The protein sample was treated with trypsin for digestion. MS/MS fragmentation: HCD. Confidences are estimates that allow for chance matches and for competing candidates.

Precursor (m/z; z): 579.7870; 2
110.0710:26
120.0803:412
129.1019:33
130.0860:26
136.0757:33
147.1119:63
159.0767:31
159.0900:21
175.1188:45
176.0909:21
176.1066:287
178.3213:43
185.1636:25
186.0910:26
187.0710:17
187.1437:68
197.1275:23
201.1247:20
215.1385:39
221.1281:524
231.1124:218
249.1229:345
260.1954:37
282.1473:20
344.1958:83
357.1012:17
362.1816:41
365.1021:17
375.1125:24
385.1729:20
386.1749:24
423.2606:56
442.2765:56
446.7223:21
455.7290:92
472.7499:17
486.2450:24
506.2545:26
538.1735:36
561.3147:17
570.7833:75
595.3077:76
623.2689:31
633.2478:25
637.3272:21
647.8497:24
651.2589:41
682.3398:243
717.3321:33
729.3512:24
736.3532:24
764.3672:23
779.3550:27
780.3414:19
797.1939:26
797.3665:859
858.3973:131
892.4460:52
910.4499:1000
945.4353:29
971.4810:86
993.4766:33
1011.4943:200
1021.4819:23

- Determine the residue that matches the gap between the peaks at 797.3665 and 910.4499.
  Gap of 113.0834 observed, consistent with residue mass 113.0841 for leucine or isoleucine (L/I).

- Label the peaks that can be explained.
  {"Imm-F": 120.0803, "y1-H2O": 129.1019, "y1-NH3": 130.0860, "Imm-Y": 136.0757, "y1": 147.1119, "int(TL-CO)": 187.1437, "int(TL-H2O)": 197.1275, "int(TL)": 215.1385, "a2": 221.1281, "b2-H2O": 231.1124, "b2": 249.1229, "y2": 260.1954, "b3-H2O": 344.1958, "int(DSGD)": 375.1125, "y3": 423.2606, "y8-H2O++": 446.7223, "y8++": 455.7290, "y9++": 506.2545, "precursor-H2O++": 570.7833, "y5": 595.3077, "y6": 682.3398, "y7-H2O": 779.3550, "y7-NH3": 780.3414, "y7": 797.3665, "y8-H2O": 892.4460, "y8": 910.4499, "y9": 1011.4943}

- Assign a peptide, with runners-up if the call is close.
  #1 FTLDSGDYIK (99%)

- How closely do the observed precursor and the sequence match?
  A theoretical m/z of 579.7875 puts the error at -0.9 ppm.

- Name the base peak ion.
  That's y8 at m/z 910.4499, in other words the last 8 residues (LDSGDYIK), charge 1+.

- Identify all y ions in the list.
  y1, y2, y3, y5, y6, y7, y8 and y9.